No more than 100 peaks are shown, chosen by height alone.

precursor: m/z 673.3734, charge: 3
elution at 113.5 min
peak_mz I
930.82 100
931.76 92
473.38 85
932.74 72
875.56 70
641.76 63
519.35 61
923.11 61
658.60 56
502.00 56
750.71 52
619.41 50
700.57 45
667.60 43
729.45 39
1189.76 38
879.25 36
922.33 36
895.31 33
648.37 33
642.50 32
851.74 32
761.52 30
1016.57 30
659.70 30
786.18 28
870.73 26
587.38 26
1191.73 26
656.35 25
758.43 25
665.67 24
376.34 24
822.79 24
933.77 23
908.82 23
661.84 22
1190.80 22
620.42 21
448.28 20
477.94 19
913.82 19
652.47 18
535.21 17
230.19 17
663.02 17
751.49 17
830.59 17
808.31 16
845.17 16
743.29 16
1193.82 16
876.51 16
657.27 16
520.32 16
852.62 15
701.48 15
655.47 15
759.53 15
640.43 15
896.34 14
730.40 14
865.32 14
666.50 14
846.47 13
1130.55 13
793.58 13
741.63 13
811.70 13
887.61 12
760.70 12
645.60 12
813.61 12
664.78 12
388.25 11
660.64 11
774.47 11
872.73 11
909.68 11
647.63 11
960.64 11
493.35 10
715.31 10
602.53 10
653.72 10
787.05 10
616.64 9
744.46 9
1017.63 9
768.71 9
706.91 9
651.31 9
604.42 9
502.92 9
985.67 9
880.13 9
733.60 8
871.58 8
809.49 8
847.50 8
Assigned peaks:
- 619.41: y_5
- 502.00: y_8^2
- 645.60: y_11^2
- 750.71: y_13^2
- 786.18: y_14^2
- 851.74: y_15^2
- 448.28: b_2
- 519.35: b_3
- 729.45: b_5
- 830.59: b_6
- 887.61: b_7
- 1016.57: b_8
- 1130.55: b_9
- 700.57: b_11^2
- 822.79: b_13^2
- 879.25: b_14^2
- 922.33: b_15^2
- 667.60: precursor-H2O^3
- 520.32: b_3+i
- 620.42: y_5+i
- 730.40: b_5+i
- 1017.63: b_8+i
Plausible peptides:
- (+229.16)-SMAPITGENIRPFISR | 99%
PTMs: a TMT 6/10/11-plex tag on the N-terminus | Calculated mass: 2017.0982 Da | Error: +0.1 ppm | Explained intensity: 28% | Protein match: Collagen alpha-1(IV) chain (COL4A1, P02462) | Observed mass: 2017.098 Da | Peptide ends: one end was not made by the enzyme | Order not fixed by the main ion series: P4-I5, I10-R11, P12-F13

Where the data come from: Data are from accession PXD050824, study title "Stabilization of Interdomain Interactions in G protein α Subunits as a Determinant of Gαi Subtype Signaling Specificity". This sample is of Homo sapiens origin. Peptides were produced with trypsin as the protease. Tandem mass spectra were obtained on Orbitrap Fusion by means of CID fragmentation. Expect fragment mass errors of up to 0.5 m/z.